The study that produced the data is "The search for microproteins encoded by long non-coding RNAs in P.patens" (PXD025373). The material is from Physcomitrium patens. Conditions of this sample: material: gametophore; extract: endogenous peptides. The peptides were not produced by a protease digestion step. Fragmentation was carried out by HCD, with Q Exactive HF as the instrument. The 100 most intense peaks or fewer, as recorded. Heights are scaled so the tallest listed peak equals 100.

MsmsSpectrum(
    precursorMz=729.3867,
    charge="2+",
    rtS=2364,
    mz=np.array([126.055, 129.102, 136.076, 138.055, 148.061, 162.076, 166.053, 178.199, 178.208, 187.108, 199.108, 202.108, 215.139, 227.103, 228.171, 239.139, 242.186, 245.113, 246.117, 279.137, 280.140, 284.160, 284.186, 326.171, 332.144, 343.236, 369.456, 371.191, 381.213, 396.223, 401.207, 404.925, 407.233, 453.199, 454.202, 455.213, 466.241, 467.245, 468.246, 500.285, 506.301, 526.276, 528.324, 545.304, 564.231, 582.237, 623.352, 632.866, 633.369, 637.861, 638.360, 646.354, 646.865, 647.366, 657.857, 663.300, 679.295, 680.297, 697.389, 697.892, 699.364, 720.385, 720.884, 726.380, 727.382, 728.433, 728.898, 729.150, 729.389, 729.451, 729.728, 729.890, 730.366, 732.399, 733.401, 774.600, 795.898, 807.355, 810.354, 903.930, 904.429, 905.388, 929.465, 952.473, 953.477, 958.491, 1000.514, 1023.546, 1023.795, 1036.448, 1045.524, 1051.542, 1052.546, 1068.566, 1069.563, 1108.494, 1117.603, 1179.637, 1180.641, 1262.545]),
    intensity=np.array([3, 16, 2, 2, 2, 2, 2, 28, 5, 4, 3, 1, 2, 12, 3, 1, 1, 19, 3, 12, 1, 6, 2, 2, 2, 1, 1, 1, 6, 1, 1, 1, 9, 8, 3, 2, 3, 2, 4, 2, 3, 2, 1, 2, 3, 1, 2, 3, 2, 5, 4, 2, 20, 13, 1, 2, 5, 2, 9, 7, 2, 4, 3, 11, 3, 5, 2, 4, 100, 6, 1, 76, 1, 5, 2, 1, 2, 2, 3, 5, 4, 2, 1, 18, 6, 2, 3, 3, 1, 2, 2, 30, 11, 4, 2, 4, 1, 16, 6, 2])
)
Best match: [Acetyl]-TIRSPEPEVKIM[Oxidation] - 0.99
Mods: acetylation on the N-terminus and oxidation on M12
Theoretical neutral mass: 1456.7596 Da
Precursor error: -0.5 ppm
Cleavages seen: 8 of 11
Protein: Photosystem I P700 chlorophyll a apoprotein A1 (psaA, Q8MFA3)
Organism: Physcomitrium patens
Precursor neutral mass: 1456.759 Da
Order not shown by the fragments: I2-R3, P5-E6, P7-E8
Peak assignments: 166.053 -> y1 | 215.139 -> y2-CH4SO | 239.139 -> b2-H2O | 279.137 -> y2 | 280.140 -> y2+i | 326.171 -> PEV internal | 343.236 -> y3-CH4SO | 396.223 -> b3-NH3 | 407.233 -> y3 | 453.199 -> PEPE internal | 454.202 -> PEPE internal+i | 455.213 -> EPEV internal | 500.285 -> b4 | 506.301 -> y4 | 526.276 -> b9(2+) | 637.861 -> b11-H2O(2+) | 638.360 -> b11-H2O(2+)+i | 646.865 -> b11(2+) | 647.366 -> b11(2+)+i | 657.857 -> y11(2+) | 697.389 -> p-CH4SO(2+) | 697.892 -> p-CH4SO(2+)+i | 720.385 -> p-H2O(2+) | 720.884 -> p-H2O(2+)+i | 726.380 -> b6 | 727.382 -> b6+i | 729.389 -> p(2+) | 729.890 -> p(2+)+i | 732.399 -> y6 | 733.401 -> y6+i | 952.473 -> b8 | 953.477 -> b8+i | 958.491 -> y8 | 1023.546 -> a9 | 1045.524 -> y9 | 1051.542 -> b9 | 1052.546 -> b9+i | 1179.637 -> b10 | 1180.641 -> b10+i